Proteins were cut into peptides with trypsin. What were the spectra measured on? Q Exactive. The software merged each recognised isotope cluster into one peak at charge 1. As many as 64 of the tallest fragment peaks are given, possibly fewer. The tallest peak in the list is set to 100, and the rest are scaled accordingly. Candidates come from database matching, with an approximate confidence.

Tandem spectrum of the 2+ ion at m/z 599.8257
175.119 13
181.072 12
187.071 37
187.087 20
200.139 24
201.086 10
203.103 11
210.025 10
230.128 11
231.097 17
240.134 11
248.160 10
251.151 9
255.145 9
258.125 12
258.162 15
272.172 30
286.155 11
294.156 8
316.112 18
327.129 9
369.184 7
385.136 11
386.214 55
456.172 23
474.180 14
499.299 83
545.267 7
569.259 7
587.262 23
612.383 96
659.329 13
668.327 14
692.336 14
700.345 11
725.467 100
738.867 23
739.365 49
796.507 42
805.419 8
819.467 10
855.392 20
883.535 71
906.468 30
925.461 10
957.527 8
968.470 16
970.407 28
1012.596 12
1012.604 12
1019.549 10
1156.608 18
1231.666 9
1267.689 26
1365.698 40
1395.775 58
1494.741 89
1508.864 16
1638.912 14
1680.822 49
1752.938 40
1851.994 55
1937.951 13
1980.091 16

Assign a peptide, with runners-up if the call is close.
DAESALLINPR
Match confidence: 0.99
Not ruled out: none

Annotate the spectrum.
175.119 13 y1
181.072 12 ?
187.071 37 b2
187.087 20 ?
200.139 24 ?
201.086 10 AE internal
203.103 11 ?
210.025 10 ?
230.128 11 ?
231.097 17 ?
240.134 11 ?
248.160 10 ?
251.151 9 ?
255.145 9 y2-17
258.125 12 ?
258.162 15 ?
272.172 30 y2
286.155 11 ?
294.156 8 ?
316.112 18 b3
327.129 9 ?
369.184 7 y3-17
385.136 11 b4-18
386.214 55 y3
456.172 23 b5-18
474.180 14 b5
499.299 83 y4
545.267 7 ?
569.259 7 b6-18
587.262 23 b6
612.383 96 y5
659.329 13 ?
668.327 14 ?
692.336 14 ?
700.345 11 b7
725.467 100 y6
738.867 23 ?
739.365 49 ?
796.507 42 y7
805.419 8 ?
819.467 10 ?
855.392 20 ?
883.535 71 y8
906.468 30 ?
925.461 10 ?
957.527 8 ?
968.470 16 ?
970.407 28 ?
1012.596 12 ?
1012.604 12 ?
1019.549 10 ?
1156.608 18 ?
1231.666 9 ?
1267.689 26 ?
1365.698 40 ?
1395.775 58 ?
1494.741 89 ?
1508.864 16 ?
1638.912 14 ?
1680.822 49 ?
1752.938 40 ?
1851.994 55 ?
1937.951 13 ?
1980.091 16 ?

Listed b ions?
b2, b3, b5, b6 and b7.

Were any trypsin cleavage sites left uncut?
No site was missed.

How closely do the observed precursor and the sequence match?
The theoretical m/z is 599.8250, which gives an error of +1.2 ppm.

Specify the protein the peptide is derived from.
C2 domain-containing protein (NEMVEDRAFT_v1g223574, A7T7Y4), residues 164 to 174.